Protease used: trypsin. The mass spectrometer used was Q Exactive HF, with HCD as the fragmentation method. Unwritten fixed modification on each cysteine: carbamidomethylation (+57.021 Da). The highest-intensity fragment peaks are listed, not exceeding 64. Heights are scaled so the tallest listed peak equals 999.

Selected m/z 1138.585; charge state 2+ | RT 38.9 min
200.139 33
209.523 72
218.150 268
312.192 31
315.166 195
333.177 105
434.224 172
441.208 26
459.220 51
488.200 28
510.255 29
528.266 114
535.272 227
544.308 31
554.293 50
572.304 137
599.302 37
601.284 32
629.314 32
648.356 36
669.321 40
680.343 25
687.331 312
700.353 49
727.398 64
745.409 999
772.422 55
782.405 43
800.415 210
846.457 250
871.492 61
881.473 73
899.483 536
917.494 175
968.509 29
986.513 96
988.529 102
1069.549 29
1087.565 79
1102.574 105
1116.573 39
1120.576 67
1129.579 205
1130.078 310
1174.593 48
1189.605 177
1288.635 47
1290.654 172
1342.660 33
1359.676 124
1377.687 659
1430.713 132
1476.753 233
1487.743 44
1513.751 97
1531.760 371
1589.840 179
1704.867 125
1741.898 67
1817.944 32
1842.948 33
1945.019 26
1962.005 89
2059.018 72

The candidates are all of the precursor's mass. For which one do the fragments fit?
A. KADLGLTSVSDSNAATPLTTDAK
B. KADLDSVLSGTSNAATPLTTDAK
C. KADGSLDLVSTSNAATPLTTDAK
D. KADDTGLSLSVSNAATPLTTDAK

C
Match counts for b and y ions: 24 for A, 26 for B, 36 for C and 24 for D.

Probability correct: 99%
Assignments:
ion	m/z
y7	745.409
y14	1377.687
b9	899.483
b16	1531.760
b7	687.331
parent-17^2+	1130.078
y2	218.150
y8	846.457
y15	1476.753
y5	535.272
b8	800.415
parent-18^2+	1129.579
b3	315.166
y16	1589.840
y12	1189.605
y9	917.494
y4	434.224
y13	1290.654
b6	572.304
b15	1430.713
y17	1704.867
b14	1359.676
PLTTD internal	528.266
y11	1102.574
y3	333.177
y10	988.529
b16-18	1513.751
b10	986.513
y20	1962.005
b11	1087.565
b9-18	881.473
b21	2059.018
b18	1741.898
y7-18	727.398
a9	871.492
a8	772.422
b5	459.220
b6-18	554.293
b12	1174.593
b13	1288.635
b8-18	782.405
b7-18	669.321
PLTTDA internal	599.302
y6	648.356
b19	1842.948
b2	200.139
b14-17	1342.660
y18	1817.944
TPL internal	312.192
a6	544.308
b11-18	1069.549
b10-18	968.509
b5-18	441.208
b14^2+	680.343